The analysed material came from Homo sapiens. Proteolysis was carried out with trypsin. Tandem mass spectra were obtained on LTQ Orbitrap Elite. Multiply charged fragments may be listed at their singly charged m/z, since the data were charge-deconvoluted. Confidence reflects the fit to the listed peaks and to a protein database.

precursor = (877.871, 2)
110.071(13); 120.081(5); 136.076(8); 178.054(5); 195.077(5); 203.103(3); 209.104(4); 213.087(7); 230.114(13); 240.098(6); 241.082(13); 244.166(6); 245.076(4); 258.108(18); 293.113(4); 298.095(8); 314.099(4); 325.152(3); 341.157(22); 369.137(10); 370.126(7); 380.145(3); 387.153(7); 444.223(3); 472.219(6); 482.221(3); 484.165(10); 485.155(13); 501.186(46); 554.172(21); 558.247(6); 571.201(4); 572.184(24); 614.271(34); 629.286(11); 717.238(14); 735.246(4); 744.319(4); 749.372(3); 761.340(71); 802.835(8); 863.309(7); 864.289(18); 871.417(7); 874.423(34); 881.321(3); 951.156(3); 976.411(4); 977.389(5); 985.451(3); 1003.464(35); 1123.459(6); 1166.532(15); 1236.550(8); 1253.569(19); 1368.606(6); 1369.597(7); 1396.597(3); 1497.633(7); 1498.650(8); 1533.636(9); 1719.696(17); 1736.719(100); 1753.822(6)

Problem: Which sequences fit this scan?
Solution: {"QEEDSYEIFIC[Carbamidomethyl]HAN": "high, 99%"}

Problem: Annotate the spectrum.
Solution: y3 = 341.16, y4 = 501.19, y5 = 614.27, y6 = 761.34, y7 = 874.42, y8 = 1003.46, y9 = 1166.53, y10 = 1253.57, y11 = 1368.61, y12 = 1497.63, b2 = 258.11, b3 = 387.15, b7 = 881.32, y6-NH3 = 744.32, y8-H2O = 985.45, b2-H2O = 240.10, b2-NH3 = 241.08, b3-H2O = 369.14, b3-NH3 = 370.13, b4-H2O = 484.17, b4-NH3 = 485.16, b5-H2O = 571.20, b5-NH3 = 572.18, b6-NH3 = 735.25, b7-H2O = 863.31, b7-NH3 = 864.29, b8-NH3 = 977.39, b9-H2O = 1123.46, b10-H2O = 1236.55, b12-H2O = 1533.64, b13-H2O^2 = 802.84, a2 = 230.11, internal HA = 209.10, internal ED = 245.08, internal YE = 293.11, internal C[Carbamidomethyl]H = 298.10, internal SYE = 380.15, internal IC[Carbamidomethyl]HA = 482.22, internal FIC[Carbamidomethyl]H = 558.25, immonium H = 110.07, immonium F = 120.08, immonium Y = 136.08